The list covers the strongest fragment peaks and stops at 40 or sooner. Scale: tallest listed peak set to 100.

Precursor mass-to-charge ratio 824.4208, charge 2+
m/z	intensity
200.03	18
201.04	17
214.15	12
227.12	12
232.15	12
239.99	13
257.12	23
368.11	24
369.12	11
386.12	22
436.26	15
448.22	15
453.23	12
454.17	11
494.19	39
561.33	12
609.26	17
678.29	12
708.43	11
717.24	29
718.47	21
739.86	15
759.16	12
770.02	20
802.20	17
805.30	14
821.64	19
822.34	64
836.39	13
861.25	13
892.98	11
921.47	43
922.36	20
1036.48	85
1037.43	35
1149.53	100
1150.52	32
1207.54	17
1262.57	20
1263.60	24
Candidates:
* EGAQILDVNVDYVGR | very strong, 99%
Elemental formula: C71H114N20O25
Backbone bonds with an ion: 9 of 14
Source protein: Methionine synthase (Tery_1073, Q116Y2)
Protein positions: 378-392
Neutral mass: 1646.827 Da
Interpreted peaks:
y10	1149.53
y9	1036.48
y7	822.34
y8	921.47
y4	494.19
y9 iso1	1037.43
y10 iso1	1150.52
b4-H2O	368.11
b4	386.12
y11	1262.57
y8 iso1	922.36
y5	609.26
y7-NH3	805.30
b3-H2O	239.99
y2-H2O	214.15
y2	232.15
y6	708.43

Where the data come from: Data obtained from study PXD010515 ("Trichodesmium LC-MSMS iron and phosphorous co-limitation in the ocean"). The sample was prepared from Trichodesmium erythraeum IMS101. Recorded for this sample: strain: IMS101. Proteolytic enzyme: trypsin. Mass spectrometer: Orbitrap Fusion. Expect fragment mass errors of up to 0.5 m/z.